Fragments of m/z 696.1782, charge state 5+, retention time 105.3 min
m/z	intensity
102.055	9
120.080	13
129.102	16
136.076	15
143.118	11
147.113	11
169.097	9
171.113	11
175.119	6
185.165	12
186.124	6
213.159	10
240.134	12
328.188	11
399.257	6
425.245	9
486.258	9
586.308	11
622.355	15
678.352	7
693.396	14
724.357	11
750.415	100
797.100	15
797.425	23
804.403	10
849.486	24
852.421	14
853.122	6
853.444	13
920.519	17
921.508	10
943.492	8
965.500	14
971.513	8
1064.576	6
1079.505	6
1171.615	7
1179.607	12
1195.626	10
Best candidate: KAMENLLQKDPSINVIHTINEPAAVGAYQALK
How sure: 0.90
Modifications: none; Chemical formula: C154H254N42O47S; Theoretical neutral mass: 3475.8497 Da; Bond coverage: 8 of 31; Measured neutral mass: 3475.855 Da; Order taken from the database: K1-D10, P11-S12, I13-A23, Y28-L31
Ion assignments: {"102.06": "immonium E", "129.10": "y1-H2O", "136.08": "immonium Y", "143.12": "int(AV-CO)", "147.11": "y1", "169.10": "int(PA)", "171.11": "int(AV)", "240.13": "int(PAA)", "425.25": "y8++", "586.31": "b10++", "622.36": "y5", "678.35": "b12++", "693.40": "y6", "750.42": "y7", "849.49": "y8", "853.12": "b23+++", "920.52": "y9", "1064.58": "b19-H2O++", "1171.62": "b10"}
Looks chimeric with: VLDVLQSEGYIR (2+, m/z 696.38): y1 175.12, b2 213.16, b3 328.19, y7 852.42, y8 965.50, y10 1179.61

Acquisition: Protease for the digest: trypsin. The measurements used Orbitrap Exploris 480 as the mass spectrometer and HCD for fragmentation.